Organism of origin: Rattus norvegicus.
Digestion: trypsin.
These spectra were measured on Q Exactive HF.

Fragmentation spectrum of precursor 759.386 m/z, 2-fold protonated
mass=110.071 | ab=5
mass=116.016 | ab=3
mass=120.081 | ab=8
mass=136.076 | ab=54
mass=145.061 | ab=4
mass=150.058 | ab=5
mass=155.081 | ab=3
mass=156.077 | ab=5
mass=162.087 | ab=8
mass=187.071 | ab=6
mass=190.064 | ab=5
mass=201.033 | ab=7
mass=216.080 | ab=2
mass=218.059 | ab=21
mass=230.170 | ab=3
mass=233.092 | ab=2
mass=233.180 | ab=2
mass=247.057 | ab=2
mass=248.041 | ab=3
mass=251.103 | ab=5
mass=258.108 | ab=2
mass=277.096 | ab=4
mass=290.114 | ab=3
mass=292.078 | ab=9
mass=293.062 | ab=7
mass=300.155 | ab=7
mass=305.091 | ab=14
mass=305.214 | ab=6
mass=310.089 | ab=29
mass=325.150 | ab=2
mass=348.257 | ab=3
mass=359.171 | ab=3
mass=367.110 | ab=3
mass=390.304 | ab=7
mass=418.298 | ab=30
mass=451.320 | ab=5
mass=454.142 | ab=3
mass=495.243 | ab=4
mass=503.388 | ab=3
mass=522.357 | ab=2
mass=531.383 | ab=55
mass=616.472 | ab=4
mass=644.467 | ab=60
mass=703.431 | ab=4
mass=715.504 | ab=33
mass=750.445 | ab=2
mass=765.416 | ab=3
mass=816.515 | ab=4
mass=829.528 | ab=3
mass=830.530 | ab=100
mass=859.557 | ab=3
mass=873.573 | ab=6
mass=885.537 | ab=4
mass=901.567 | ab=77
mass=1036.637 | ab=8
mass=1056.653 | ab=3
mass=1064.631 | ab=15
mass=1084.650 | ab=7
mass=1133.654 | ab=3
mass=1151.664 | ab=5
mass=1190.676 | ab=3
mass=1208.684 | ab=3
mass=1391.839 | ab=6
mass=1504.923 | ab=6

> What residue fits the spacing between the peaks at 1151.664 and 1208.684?
Observed difference: 57.020. Matching residue: glycine (G). Residue mass: 57.021.

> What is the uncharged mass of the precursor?
Take the m/z, subtract 1.00728, multiply what remains by 2, and you get 1516.757 Da.

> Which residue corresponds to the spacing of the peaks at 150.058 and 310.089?
Observed difference: 160.031. Matching residue: cysteine (C) with carbamidomethylation. Residue mass: 160.031.

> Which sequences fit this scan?
(tmtpro)-LLLADAYSGC(cam)M - 99%

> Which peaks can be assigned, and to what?
- 136.076: Imm-Y
- 145.061: int(SG)
- 150.058: y1
- 187.071: int(AD)
- 190.064: int(GC(cam)-CO)
- 218.059: int(GC(cam))
- 233.092: int(YS-H2O)
- 251.103: int(YS)
- 258.108: int(ADA)
- 292.078: y2-H2O
- 300.155: int(LAD)
- 305.091: int(SGC(cam))
- 305.214: cleaved tag
- 310.089: y2
- 367.110: y3
- 390.304: a1
- 418.298: b1
- 454.142: y4
- 503.388: a2
- 531.383: b2
- 616.472: a3
- 644.467: b3
- 715.504: b4
- 830.530: b5
- 873.573: a6
- 901.567: b6
- 1036.637: a7
- 1064.631: b7
- 1133.654: b8-H2O
- 1151.664: b8
- 1190.676: b9-H2O
- 1208.684: b9

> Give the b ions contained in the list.
b1, b2, b3, b4, b5, b6, b7, b8 and b9.

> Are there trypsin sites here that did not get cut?
Zero.

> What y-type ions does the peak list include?
y1, y2, y3 and y4.